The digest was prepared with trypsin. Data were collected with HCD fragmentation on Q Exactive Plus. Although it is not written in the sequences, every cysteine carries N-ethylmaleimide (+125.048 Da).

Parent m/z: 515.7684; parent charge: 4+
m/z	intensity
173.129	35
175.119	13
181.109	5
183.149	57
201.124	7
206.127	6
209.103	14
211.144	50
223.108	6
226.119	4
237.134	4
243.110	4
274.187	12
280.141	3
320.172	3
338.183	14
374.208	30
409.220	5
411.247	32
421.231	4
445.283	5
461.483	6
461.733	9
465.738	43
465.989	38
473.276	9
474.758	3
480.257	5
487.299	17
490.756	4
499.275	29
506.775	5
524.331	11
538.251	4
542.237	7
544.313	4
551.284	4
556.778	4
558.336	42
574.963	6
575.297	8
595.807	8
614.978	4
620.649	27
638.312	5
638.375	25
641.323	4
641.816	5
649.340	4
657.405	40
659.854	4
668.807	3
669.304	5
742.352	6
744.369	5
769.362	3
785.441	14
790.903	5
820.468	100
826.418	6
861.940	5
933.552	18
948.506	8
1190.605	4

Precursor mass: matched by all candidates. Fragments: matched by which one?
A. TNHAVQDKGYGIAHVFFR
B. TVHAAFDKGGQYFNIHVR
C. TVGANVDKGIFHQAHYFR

B. In terms of matched b and y ions, the counts are 1 for A, 25 for B and 5 for C.

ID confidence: 99%
Peak labels: y1 +R (175.12), y2 +V (274.19), y3 +H (411.25), y3 2+ (206.13), y4 +I (524.33), y5 +N (638.38), y6 +F (785.44), y7 +Y (948.51), y7 2+ (474.76), y10 +GGQ (1190.61), y10 2+ (595.81), y11 2+ +K (659.85), y13 2+ +FD (790.90), y14 2+ +A (826.42), y14 3+ (551.28), y15 2+ +A (861.94), y15 3+ (574.96), y16 3+ +H (620.65), y16 4+ (465.74), b2 +TV (201.12), b3 +H (338.18), b4 +A (409.22), b5 +A (480.26), b7 +FD (742.35), b11 2+ (556.78), b12 2+ +Y (638.31), b3-H2O (320.17), a2 (173.13), int. GGQ (243.11), int. HAA (280.14), y16 4+ isotope (465.99), y15 3+ isotope (575.30)